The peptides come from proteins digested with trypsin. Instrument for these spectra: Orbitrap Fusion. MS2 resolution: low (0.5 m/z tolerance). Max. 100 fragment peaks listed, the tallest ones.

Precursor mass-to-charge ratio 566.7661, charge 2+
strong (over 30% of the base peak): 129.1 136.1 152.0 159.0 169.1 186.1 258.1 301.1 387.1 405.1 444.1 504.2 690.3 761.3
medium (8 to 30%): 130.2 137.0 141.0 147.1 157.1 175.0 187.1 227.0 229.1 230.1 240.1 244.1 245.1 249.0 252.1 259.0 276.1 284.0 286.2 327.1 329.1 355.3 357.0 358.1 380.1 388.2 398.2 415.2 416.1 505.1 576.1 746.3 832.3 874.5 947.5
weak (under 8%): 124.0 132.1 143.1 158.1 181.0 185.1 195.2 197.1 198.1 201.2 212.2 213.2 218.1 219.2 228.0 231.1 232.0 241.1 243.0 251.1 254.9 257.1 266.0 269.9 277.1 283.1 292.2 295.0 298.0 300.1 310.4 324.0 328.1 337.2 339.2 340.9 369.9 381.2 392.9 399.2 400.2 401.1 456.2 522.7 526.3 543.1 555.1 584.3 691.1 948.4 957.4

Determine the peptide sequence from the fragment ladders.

Charge 2+ and m/z 566.7661 put the neutral mass of the precursor at 1131.518 Da.

y series from the C-terminal end, starting value H2O + H+ (19.018):
y1 147.1: +128.1 = K/Q
y2 276.1: +129.0 = E
y3 405.1: +129.0 = E
y4 504.2: +99.1 = V
y5 690.3: +186.1 = W
y6 761.3: +71.0 = A
y7 832.3: +71.0 = A
y8 947.5: +115.2 = D
Beyond the last y ion, up to the whole peptide (MH+): 185.0 = a gap that may be A + N, or G + K/Q (this step gives no order)

The b series goes from the N-terminus, and its starting value is a proton (1.007):
b2 186.1: +185.1 = a gap that may be A + N, or G + K/Q (this step gives no order)
b3 301.1: +115.0 = D

The steps fix {185.1}DAAWVEE(K/Q), where a mass stands for residues that they leave open.

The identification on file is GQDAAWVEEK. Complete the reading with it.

GQ weighs 185.080, for the gap of 185.1.
Its calculated mass is 1131.520 Da, and the precursor gives 1131.518.

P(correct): 0.99
Assigned peaks: 129.1 -> y1-H2O, 147.1 -> y1, 159.0 -> W immonium, 169.1 -> b2-NH3, 186.1 -> b2, 258.1 -> y2-H2O, 276.1 -> y2, 283.1 -> b3-H2O, 284.0 -> b3-NH3, 301.1 -> b3, 405.1 -> y3, 504.2 -> y4, 505.1 -> y4 isotope, 690.3 -> y5, 691.1 -> y5 isotope, 761.3 -> y6, 832.3 -> y7, 947.5 -> y8, 948.4 -> y8 isotope